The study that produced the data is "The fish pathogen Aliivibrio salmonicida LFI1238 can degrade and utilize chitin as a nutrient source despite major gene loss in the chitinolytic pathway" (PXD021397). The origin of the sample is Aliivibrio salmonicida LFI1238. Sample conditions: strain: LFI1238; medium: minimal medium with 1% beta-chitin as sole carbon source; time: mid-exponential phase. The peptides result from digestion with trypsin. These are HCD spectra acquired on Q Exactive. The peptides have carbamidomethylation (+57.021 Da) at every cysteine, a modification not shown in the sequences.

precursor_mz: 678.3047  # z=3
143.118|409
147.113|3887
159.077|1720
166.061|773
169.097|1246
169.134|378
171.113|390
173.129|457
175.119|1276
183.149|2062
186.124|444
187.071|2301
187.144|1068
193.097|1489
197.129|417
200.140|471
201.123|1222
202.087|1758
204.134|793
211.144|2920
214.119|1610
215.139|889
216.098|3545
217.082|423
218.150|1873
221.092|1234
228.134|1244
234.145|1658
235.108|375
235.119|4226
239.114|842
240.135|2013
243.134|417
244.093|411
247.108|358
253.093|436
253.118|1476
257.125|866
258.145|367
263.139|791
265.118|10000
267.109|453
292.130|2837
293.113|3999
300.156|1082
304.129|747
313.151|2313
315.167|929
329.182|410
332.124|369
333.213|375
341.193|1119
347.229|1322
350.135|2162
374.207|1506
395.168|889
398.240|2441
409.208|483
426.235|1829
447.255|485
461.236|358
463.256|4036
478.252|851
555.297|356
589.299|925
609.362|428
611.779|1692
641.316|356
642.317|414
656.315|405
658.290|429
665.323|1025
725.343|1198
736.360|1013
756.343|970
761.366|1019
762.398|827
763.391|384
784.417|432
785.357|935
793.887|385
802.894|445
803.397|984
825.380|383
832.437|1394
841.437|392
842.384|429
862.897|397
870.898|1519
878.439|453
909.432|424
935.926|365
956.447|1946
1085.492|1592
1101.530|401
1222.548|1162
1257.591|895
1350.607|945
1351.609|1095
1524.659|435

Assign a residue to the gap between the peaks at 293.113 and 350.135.
The residue matching the gap of 57.022 is glycine (G), residue mass 57.021.

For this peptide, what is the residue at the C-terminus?
Lysine, i.e. K.

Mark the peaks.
[(147.11, "y1 +K"), (218.15, "y2 +A"), (461.24, "y4 +NE"), (665.32, "y6 +GF"), (736.36, "y7 +A"), (956.45, "y9 +GY"), (1085.49, "y10 +E"), (1222.55, "y11 +H"), (611.78, "y11++"), (1350.61, "y13 +GA"), (725.34, "y14++ +V"), (842.38, "y16++ +YA"), (870.90, "y17++ +G"), (293.11, "b2 +YE"), (350.14, "b3 +G"), (200.14, "y2-H2O"), (201.12, "y2-NH3"), (329.18, "y3-H2O"), (332.12, "b3-H2O"), (265.12, "a2"), (228.13, "int. AVG"), (292.13, "int. GYA"), (395.17, "int. GAHE"), (1351.61, "y13 isotope")]

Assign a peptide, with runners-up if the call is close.
YEGYAVGAHEGYAGFNEAK 0.99
Likely interfering peptide: DALEPHISAETLDYHHGK [z=3] - b2 187.07, y2 204.13, b3 300.16, y3 341.19, y4 478.25, y5 641.32, y6 756.34, y11 1257.59